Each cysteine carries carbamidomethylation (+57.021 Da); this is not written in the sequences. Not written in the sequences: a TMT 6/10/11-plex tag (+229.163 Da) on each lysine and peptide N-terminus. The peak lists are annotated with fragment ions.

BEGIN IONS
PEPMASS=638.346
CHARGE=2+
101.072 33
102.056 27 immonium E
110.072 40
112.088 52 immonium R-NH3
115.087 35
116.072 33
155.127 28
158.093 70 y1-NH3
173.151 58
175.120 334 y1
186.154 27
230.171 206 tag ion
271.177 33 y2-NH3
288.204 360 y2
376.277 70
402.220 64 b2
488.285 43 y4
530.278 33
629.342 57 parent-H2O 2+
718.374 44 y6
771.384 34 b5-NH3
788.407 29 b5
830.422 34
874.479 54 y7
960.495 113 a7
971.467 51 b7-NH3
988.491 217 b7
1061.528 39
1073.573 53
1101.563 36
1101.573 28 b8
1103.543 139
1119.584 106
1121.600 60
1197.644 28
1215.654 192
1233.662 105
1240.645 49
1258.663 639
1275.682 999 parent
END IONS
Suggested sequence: GDRTEAELR [confident, 99%]
PTMs: only the fixed ones
Elemental formula: C49[13C]4H91N16[15N]O19
Theoretical neutral mass: 1274.6782 Da
Share of listed intensity explained: 61%
Species: Cupriavidus necator
Observed mass: 1274.677 Da
Order not fixed by the main ion series: G1-D2, T4-E5, A6-E7

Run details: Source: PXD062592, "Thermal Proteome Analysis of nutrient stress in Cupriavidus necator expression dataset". Taxonomy: Cupriavidus necator H16. Sample conditions: strain: H16; material: cells. Protease for the digest: trypsin. Run on Q Exactive. Multiply charged fragments may be listed at their singly charged m/z, since the data were charge-deconvoluted.